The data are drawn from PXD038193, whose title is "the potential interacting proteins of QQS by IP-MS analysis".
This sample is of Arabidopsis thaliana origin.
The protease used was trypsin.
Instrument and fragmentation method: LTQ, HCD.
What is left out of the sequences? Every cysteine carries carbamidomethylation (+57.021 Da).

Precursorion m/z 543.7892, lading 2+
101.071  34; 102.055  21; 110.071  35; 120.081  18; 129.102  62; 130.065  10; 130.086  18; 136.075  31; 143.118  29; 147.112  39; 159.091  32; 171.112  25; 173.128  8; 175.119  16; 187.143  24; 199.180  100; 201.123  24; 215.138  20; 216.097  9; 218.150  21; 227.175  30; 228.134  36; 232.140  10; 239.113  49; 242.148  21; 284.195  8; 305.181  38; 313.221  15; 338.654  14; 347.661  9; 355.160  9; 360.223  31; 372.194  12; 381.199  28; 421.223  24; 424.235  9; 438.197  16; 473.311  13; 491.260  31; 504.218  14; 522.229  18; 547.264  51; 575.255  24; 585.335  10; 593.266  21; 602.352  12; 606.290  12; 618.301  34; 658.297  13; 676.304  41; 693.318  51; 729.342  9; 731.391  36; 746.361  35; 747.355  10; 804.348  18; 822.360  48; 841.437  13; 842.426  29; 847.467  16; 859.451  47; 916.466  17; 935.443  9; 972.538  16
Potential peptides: {"VAGLQAPSMGR": "very high"}
Modified residues: none; Explained intensity: 27%; Bonds covered: 7 of 10; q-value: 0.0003; Specificity: one end was not made by the enzyme
Explained peaks: 547.264 [y5], 859.451 [y8], 228.134 [b3], 746.361 [y7], 618.301 [y6], 101.071 [imm. Q], 143.118 [a2], 842.426 [y8-NH3], 171.112 [b2], 421.223 [y8-H2O^2], 242.148 [int AGL], 916.466 [y9], 175.119 [y1], 841.437 [y8-H2O], 232.140 [y2]